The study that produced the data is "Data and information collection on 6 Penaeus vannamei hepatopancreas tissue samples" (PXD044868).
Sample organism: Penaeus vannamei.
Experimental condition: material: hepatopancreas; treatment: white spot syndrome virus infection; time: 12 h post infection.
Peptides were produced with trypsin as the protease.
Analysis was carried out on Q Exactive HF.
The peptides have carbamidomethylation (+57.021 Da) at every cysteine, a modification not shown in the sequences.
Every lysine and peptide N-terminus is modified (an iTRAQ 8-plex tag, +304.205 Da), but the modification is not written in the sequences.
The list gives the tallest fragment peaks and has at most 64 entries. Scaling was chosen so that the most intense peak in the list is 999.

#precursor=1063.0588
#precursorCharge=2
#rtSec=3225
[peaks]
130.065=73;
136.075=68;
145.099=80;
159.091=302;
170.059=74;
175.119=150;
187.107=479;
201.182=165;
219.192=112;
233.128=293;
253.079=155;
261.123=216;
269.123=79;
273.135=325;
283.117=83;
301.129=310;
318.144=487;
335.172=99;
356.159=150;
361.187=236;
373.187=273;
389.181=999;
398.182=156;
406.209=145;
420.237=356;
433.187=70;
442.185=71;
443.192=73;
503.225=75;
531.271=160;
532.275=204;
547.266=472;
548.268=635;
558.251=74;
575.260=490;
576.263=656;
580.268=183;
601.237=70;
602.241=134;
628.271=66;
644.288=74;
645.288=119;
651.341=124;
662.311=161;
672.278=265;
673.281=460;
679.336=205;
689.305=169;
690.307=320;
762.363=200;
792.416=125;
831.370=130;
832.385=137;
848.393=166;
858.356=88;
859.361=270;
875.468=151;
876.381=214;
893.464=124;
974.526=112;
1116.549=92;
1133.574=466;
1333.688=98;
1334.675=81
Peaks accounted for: 175.119 is y1; 420.237 is b1; 580.268 is b2; 651.341 is a3; 679.336 is b3; 792.416 is b4; 875.468 is b5-H2O; 893.464 is b5; 974.526 is b6-H2O; 1116.549 is y9-NH3; 1133.574 is y9; 1333.688 is b9
Rank 1: DCVITVPPFFNQVER, probability 99%
Molecular formula: C89[13C]7H149N24[15N]O27S; Calculated mass: 2124.0981 Da; Share of listed intensity explained: 16%; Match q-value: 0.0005; Order not shown by the fragments: P7-F9, F10-E14